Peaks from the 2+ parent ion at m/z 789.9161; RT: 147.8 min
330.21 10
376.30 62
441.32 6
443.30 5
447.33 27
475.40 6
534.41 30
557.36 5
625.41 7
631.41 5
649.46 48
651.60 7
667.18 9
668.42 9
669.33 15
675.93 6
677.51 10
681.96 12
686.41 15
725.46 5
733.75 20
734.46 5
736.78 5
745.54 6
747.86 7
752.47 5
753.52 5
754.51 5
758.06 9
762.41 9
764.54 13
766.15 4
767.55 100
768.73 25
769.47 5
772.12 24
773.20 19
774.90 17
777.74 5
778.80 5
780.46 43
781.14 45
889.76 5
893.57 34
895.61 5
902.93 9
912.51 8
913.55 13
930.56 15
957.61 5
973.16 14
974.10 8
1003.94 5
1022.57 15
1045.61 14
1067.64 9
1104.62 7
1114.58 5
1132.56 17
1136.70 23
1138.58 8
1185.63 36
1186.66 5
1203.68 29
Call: SELLNELMDSAK(tmt)
Estimated confidence: 99%
Mods: a TMT 6/10/11-plex tag on K12
Precursor mass error: +0.2 ppm
Bond coverage: 10 of 11
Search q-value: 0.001
Stretches of unproven order: S1-E2
Explained peaks:
ion	m/z
b3	330.21
y1	376.30
b4	443.30
y2 or y6++	447.33
y3	534.41
b5	557.36
y9++	625.41
y4-H2O	631.41
y4	649.46
b6-NH3	669.33
y10++	681.96
b6	686.41
y5-H2O	762.41
y5	780.46
p-H2O++	781.14
y6	893.57
b8-H2O	912.51
b8-NH3	913.55
b8	930.56
y7	1022.57
b9	1045.61
a10	1104.62
b10-H2O	1114.58
b10	1132.56
y8	1136.70
b11-H2O	1185.63
b11	1203.68

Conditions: The material is from Homo sapiens. Sample details: run type: fraction series; strain: Jurkat; material: cells; health: T-cell acute lymphoblastic leukemia cell line; time: 4 hours; tmt channels: vehicle (DMSO) x3, ALV1 1 µM, ALV2 1 µM; fraction: 17. Proteins were digested with trypsin. Measured on Orbitrap Fusion Lumos (CID). Fragment tolerance: 0.5 m/z.